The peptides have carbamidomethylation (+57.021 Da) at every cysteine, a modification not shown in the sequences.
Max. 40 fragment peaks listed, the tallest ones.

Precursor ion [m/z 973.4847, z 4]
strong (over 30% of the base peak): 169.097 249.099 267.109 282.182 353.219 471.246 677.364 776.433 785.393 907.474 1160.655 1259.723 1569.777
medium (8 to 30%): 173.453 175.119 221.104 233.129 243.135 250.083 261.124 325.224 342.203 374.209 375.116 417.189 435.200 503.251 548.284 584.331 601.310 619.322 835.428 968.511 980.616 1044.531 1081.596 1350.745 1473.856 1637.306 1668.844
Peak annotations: y13+ (1569.777); y5+ (677.364); b2+ (267.109); b2-H2O+ (249.099); internal-PA (169.097); y13++ (785.393); y7+ (907.474); internal-PAI (282.182); y6+ (776.433); internal-PAIA (353.219); internal-PY (261.124); y8+ (1044.531); b6+ (619.322); internal-PY-CO (233.129); b5+ (548.284); b4+ (435.200); b4-H2O+ (417.189); y14+ (1668.844); internal-LE (243.135); internal-PYL (374.209); b6-H2O+ (601.310); y1+ (175.119); internal-PYLE (503.251)
Call: EHPAIAPYLEGGTSIEYSGHLVPEEGLHMVPELYR (0.90)
Monoisotopic mass: 3889.8985 Da
Precursor mass error: +2.9 ppm
Bonds covered: 11 of 34
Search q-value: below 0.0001
Species: Fusobacterium nucleatum
Observed mass: 3889.910 Da

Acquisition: Source organism: Fusobacterium nucleatum subsp. nucleatum ATCC 23726. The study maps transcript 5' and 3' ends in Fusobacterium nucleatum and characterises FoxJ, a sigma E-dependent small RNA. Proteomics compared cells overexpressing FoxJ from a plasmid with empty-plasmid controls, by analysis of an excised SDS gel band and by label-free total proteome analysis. Conditions of this sample: strain: ATCC 23726; material: cells; genome: NZ_CP028109.1. Digestion enzyme: trypsin. Fragmentation was carried out by HCD, with Orbitrap Fusion as the instrument.